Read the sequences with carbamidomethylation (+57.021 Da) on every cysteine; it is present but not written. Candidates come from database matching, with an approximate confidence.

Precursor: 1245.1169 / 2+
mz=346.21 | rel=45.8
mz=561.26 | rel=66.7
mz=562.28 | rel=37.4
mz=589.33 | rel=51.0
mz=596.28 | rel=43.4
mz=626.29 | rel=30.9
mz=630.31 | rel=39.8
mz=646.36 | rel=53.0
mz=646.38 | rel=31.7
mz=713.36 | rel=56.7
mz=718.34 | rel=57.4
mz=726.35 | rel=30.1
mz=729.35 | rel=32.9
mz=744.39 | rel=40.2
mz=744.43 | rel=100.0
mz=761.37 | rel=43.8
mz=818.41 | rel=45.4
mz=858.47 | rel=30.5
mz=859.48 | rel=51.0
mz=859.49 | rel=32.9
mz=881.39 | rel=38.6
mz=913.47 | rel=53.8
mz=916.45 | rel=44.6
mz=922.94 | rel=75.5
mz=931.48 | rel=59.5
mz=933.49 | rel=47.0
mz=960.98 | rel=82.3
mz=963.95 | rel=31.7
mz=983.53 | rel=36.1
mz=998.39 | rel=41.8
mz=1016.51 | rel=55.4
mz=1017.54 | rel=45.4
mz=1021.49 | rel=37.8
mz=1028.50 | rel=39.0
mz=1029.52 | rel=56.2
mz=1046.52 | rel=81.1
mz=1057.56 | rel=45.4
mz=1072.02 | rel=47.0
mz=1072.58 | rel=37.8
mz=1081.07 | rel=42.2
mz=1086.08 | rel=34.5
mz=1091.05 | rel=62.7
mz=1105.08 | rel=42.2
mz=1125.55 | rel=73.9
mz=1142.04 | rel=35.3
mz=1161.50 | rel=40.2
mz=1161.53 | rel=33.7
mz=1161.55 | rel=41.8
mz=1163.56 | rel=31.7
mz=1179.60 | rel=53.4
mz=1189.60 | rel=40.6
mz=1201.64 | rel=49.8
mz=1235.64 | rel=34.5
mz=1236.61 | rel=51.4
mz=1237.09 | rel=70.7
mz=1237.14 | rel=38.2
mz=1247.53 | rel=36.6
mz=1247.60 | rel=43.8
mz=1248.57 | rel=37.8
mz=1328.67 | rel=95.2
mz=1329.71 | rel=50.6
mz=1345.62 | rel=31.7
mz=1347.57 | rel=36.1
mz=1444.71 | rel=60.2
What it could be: none found

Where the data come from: Source species: Candidatus Lokiarchaeum ossiferum. Sample conditions: material: formaldehyde-crosslinked cell lysate; treatment: IgG beads (control); extract: immunoprecipitation, on-bead digest. The protease used was trypsin. Spectra from timsTOF HT.